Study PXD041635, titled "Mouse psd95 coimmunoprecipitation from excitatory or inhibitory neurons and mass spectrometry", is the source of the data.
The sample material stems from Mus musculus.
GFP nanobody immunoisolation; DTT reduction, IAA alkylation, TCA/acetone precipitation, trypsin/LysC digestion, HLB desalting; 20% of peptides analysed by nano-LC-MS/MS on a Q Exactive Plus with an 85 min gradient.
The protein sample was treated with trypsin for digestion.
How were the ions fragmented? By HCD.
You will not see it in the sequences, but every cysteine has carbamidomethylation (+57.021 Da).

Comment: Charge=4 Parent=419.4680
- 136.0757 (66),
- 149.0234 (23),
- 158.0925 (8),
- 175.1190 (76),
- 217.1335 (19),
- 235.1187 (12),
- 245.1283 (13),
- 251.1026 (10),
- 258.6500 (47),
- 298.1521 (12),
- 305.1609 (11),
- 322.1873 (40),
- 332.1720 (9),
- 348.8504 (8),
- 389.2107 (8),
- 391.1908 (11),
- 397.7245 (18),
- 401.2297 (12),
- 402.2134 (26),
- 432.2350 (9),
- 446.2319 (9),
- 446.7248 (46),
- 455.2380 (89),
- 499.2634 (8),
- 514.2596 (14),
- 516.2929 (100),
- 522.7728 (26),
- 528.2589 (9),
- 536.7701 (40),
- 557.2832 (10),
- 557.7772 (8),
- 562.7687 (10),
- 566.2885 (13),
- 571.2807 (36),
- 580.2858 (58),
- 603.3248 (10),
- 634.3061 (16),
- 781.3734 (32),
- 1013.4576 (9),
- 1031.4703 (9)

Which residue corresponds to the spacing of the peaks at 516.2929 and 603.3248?
Taking the difference yields 87.0319, in agreement with serine (S), residue mass 87.0320.

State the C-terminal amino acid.
R = arginine.

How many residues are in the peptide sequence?
Residue count: 13.

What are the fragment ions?
175.1190	y1 +R
322.1873	y2 +F
516.2929	y4 +PP
258.6500	y4^2
603.3248	y5 +S
397.7245	b6^2
455.2380	b7^2 +D
536.7701	b8^2 +Y
580.2858	b9^2 +S
158.0925	y1-NH3
305.1609	y2-NH3
401.2297	y3-H2O
402.2134	y3-NH3
499.2634	y4-NH3
389.2107	b6-NH3^2
446.2319	b7-H2O^2
446.7248	b7-NH3^2
528.2589	b8-NH3^2
571.2807	b9-H2O^2
217.1335	PF-CO internal
235.1187	PH internal
245.1283	PF internal
251.1026	YS internal
432.2350	FQR internal
136.0757	imm. Y

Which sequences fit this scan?
KFQRPHDYSPPFR 0.99

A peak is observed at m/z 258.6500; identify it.
m/z 258.6500, ion y4^2, the last 4 residues (PPFR), charge 2+.

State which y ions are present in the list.
y1, y2, y4 and y5.